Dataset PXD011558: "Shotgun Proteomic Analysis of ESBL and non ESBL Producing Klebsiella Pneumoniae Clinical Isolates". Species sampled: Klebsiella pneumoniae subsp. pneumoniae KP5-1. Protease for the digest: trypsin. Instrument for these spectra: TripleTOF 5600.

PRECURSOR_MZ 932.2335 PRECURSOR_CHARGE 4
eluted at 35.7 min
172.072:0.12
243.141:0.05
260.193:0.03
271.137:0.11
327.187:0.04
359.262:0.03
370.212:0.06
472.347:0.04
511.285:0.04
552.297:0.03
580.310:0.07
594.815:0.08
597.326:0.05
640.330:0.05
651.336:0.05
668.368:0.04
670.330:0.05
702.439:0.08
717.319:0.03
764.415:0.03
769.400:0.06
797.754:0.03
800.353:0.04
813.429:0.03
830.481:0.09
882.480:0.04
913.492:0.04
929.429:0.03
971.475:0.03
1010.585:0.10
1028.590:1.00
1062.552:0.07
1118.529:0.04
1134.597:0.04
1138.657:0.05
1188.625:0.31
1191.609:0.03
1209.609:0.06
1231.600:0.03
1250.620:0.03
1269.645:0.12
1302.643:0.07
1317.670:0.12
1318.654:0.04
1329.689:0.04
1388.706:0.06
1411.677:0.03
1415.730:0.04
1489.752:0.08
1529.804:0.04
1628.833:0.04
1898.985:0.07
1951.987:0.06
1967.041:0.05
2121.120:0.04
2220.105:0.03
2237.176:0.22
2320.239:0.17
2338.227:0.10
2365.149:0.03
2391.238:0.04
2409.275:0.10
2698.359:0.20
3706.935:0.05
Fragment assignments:
172.072: b2
243.141: a3
260.193: y2
271.137: b3
359.262: y3
370.212: b4
472.347: y4
511.285: internal PAGITA
580.310: b6-NH3
594.815: y10^2
597.326: b6
651.336: b7-NH3
668.368: b7
670.330: internal PTQTEI
702.439: y6
764.415: b8-NH3
830.481: y7
1010.585: y9-H2O
1028.590: y9
1062.552: b21^2
1188.625: y10
1191.609: b12-H2O
1209.609: b12
1250.620: y23-NH3^2
1269.645: b25^2
1317.670: y11
1318.654: y24-H2O^2
1388.706: y12
1489.752: y13
1529.804: y28^2
1898.985: b18
2220.105: b22-NH3
2237.176: b22
2320.239: b23-H2O
2338.227: b23
2391.238: b24-H2O
2409.275: b24
2698.359: b26
Call: GNVVNLALGFSHPVDHQLPAGITAEC(+57.02)PTQTEIVLK
Confidence: 0.99
Chemical formula: C165H265N45O51S; Calculated monoisotopic mass: 3724.9247 Da; Explained intensity: 79%; Bonds covered: 18 of 34; Species: Klebsiella pneumoniae; Observed mass: 3724.905 Da